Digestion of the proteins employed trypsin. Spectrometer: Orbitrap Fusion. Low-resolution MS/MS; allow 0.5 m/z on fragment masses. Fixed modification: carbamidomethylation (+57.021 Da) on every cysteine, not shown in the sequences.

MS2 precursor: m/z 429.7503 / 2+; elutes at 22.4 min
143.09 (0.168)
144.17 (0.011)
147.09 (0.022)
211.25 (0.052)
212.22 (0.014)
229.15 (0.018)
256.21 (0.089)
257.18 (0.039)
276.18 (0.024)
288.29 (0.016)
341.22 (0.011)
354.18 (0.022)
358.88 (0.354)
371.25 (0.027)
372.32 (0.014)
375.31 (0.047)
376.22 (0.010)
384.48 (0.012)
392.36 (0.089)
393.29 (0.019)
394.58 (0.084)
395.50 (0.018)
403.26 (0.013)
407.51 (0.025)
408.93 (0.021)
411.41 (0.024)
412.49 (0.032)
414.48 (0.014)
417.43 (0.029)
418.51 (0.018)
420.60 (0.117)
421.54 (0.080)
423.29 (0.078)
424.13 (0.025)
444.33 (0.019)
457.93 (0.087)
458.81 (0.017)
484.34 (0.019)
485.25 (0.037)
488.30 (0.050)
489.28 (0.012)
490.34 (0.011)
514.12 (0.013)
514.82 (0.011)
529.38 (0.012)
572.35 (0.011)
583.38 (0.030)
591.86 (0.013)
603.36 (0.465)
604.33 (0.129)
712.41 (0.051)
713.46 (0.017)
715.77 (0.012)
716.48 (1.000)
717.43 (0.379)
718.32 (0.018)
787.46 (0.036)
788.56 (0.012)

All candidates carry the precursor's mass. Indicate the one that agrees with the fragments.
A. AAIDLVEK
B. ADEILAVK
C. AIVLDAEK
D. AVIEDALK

Result: A, AAIDLVEK.

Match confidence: high, 99%
Annotated peaks: 716.48: y6, 603.36: y5, 717.43: y6 iso1, 358.88: y6^2+, 143.09: b2, 604.33: y5 iso1, 420.60: precursor-18^2+, 256.21: b3, 394.58: y7^2+, 712.41: b7, 488.30: y4, 375.31: y3, 787.46: y7, 583.38: b6, 371.25: b4, 276.18: y2, 354.18: b4-17, 147.09: y1, 713.46: b7 iso1, 489.28: y4 iso1, 788.56: y7 iso1, 376.22: y3 iso1